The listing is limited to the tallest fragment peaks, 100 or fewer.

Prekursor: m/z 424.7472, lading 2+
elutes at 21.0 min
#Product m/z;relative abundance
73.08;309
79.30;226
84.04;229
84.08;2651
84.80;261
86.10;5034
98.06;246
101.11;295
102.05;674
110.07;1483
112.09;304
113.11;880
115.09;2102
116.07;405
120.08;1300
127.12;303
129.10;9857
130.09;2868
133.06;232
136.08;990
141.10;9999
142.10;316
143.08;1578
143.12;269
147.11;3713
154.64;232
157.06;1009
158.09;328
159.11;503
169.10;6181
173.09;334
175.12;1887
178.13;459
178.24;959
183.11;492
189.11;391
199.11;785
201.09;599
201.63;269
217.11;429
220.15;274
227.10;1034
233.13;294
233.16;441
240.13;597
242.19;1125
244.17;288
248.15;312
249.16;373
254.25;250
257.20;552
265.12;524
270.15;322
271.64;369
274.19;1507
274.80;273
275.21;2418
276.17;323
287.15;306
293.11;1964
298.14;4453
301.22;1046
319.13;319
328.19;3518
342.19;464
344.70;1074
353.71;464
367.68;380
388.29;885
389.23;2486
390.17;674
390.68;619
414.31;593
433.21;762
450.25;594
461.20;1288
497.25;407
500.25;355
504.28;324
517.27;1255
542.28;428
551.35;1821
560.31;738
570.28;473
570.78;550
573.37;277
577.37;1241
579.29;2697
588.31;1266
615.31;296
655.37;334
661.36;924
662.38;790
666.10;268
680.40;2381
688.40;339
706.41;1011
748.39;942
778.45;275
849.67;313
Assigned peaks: 147.11 = y1 +K; 275.21 = y2 +K; 388.29 = y3 +I; 551.35 = y4 +Y; 680.40 = y5 +E; 98.06 = b1 +[Delta:H(2)C(2)]-A; 169.10 = b2 +A; 298.14 = b3 +E; 461.20 = b4 +Y; 129.10 = y1-H2O; 130.09 = y1-NH3; 257.20 = y2-H2O; 662.38 = y5-H2O; 141.10 = a2; 270.15 = a3; 433.21 = a4; 84.04 = E-H2O immonium; 84.08 = K-NH3 immonium; 86.10 = L/I immonium; 101.11 = K immonium; 102.05 = E immonium; 136.08 = Y immonium
Candidate: [Delta:H(2)C(2)]-AAEYIKK 70%

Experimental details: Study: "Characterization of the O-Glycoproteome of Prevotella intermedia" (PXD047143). Sample from Prevotella intermedia ATCC 25611 = DSM 20706. Prevotella intermedia was fractionated into membrane, soluble, detergent-extracted inner membrane and outer membrane vesicle samples to characterise its O-glycoproteome. Some membrane and vesicle samples were partially deglycosylated with trifluoromethanesulfonic acid. Proteins were separated by SDS-PAGE into 12 gel segments, digested and analysed by LC-MS/MS. Conditions of this sample: strain: ATCC 25611. The digestion used trypsin. Measurements were performed with Orbitrap Fusion Lumos as the instrument.